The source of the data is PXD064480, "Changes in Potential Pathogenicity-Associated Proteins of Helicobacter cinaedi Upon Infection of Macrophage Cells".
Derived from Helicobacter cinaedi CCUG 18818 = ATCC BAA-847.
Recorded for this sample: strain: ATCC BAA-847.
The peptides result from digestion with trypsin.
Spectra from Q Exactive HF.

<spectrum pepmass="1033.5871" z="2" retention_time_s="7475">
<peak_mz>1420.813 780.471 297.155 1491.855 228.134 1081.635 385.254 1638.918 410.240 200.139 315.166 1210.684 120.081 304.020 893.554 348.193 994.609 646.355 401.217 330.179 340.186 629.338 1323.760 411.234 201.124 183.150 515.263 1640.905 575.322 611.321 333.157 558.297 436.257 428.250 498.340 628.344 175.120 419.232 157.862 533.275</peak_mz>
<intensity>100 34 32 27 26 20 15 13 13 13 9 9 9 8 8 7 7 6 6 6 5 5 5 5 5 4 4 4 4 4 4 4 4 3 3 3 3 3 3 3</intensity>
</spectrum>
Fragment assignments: 175.120: y1 +R; 385.254: y3 +PL; 498.340: y4 +L; 780.471: y7 +PNA; 893.554: y8 +L; 994.609: y9 +T; 1081.635: y10 +S; 1210.684: y11 +E; 1323.760: y12 +L; 1420.813: y13 +P; 1491.855: y14 +A; 1638.918: y15 +F; 228.134: b2 +NL; 315.166: b3 +S; 428.250: b4 +L; 575.322: b5 +F; 646.355: b6 +A; 297.155: b3-H2O; 410.240: b4-H2O; 558.297: b5-NH3; 628.344: b6-H2O; 200.139: a2; 201.124: internal LS; 330.179: internal SLF-H2O; 340.186: internal PLE; 348.193: internal SLF; 120.081: imm. F
Matches:
1) NLSLFAPLESTLPNALPLR (firm)
PTMs: none
Elemental formula: C95H156N24O27
Calculated monoisotopic mass: 2065.1572 Da
Intensity explained: 87%
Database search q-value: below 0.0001
From protein: Cysteine desulfurase (nifS, A0AAI8MPK4)
Location: 266-284
Species: Helicobacter cinaedi
Order not shown by the fragments: N1-L2, P13-A15, P17-L18